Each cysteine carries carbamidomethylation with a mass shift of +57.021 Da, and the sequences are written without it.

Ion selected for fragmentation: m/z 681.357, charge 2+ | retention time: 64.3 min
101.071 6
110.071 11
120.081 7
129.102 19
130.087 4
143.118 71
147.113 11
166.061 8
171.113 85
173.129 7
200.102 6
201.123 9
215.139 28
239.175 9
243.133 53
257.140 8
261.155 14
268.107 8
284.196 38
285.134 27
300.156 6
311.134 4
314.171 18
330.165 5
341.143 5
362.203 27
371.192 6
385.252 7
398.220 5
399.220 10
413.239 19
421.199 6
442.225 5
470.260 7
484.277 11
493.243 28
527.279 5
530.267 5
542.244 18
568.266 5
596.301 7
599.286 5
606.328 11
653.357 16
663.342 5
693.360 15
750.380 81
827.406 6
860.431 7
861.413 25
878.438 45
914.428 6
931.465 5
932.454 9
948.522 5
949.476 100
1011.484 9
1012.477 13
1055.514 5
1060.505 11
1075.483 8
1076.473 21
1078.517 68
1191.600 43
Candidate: AVLEAQGSIMTNK
Estimated confidence: very high, 99%
Modified residues: none
Elemental formula: C57H100N16O20S
Share of listed intensity explained: 77%
Bonds covered: 11 of 12
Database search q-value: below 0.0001
Precursor neutral mass: 1360.699 Da
Fragment annotation:
- 147.113: y(1)
- 261.155: y(2)
- 362.203: y(3)
- 493.243: y(4)
- 606.328: y(5)
- 693.360: y(6)
- 750.380: y(7)
- 878.438: y(8)
- 949.476: y(9)
- 1078.517: y(10)
- 1191.600: y(11)
- 596.301: y(11)²⁺
- 171.113: b(2)
- 284.196: b(3)
- 413.239: b(4)
- 484.277: b(5)
- 129.102: y(1)-H2O
- 130.087: y(1)-NH3
- 860.431: y(8)-H2O
- 861.413: y(8)-NH3
- 931.465: y(9)-H2O
- 932.454: y(9)-NH3
- 1060.505: y(10)-H2O
- 143.118: a(2)
- 173.129: int(SI-CO)
- 200.102: int(AQ)
- 201.123: int(SI)
- 215.139: int(LE-CO)
- 243.133: int(LE)
- 314.171: int(LEA)
- 442.225: int(LEAQ)
- 101.071: Q immonium

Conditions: Proteins were digested with trypsin. Spectra were acquired by HCD fragmentation; the instrument was Orbitrap Exploris 480.